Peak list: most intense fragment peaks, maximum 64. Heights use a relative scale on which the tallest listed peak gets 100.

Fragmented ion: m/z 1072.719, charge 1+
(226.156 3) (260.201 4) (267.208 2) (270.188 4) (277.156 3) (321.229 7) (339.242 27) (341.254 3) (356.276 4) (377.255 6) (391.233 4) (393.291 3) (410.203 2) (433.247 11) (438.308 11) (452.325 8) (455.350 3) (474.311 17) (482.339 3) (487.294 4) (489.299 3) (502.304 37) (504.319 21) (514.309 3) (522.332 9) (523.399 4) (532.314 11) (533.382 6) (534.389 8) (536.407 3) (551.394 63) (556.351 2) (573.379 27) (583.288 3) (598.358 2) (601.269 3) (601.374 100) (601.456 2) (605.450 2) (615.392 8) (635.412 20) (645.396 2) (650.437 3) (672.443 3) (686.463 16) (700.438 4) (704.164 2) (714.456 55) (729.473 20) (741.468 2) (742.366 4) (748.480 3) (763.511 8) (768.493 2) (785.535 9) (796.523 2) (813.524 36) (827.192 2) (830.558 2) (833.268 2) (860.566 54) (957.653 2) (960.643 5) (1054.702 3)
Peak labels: 260.201 = y2, 522.332 = y4, 635.412 = y5, 763.511 = y6, 860.566 = y7, 438.308 = b4, 551.394 = b5, 714.456 = b6, 813.524 = b7, 341.254 = y3-18, 504.319 = y4-18, 533.382 = b5-18, 523.399 = a5, 686.463 = a6, 785.535 = a7, 1054.702 = p-18, 339.242 = int(LPK), 391.233 = int(YVK), 452.325 = int(LPKL), 502.304 = int(PKLY), 601.374 = int(PKLYV), 729.473 = int(PKLYVK)
Peptide call: VLPKLYVKL
Confidence: 99%
Also possible: none
Modified residues: none
Chemical formula: C54H93N11O11
Share of listed intensity explained: 73%
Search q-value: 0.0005
Precursor neutral mass: 1071.712 Da
Order taken from the database: V1-L2, K8-L9

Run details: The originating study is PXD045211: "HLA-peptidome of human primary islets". Sample organism: Homo sapiens. The study asks how interferon-alpha changes the HLA class I peptide repertoire presented by pancreatic beta cells, relevant to type 1 diabetes. This dataset holds the validation arm: HLA-I-bound peptides eluted from untreated primary human islet preparations from two non-diabetic donors, each injected twice. The sample: material: pancreatic islets; clinical group: non-diabetic donor; treatment: none (untreated); extract: HLA class I-bound peptides (W6/32 immunoprecipitation). Was there a digestion step? No, the peptides were measured without protease treatment. Spectra were acquired on timsTOF SCP.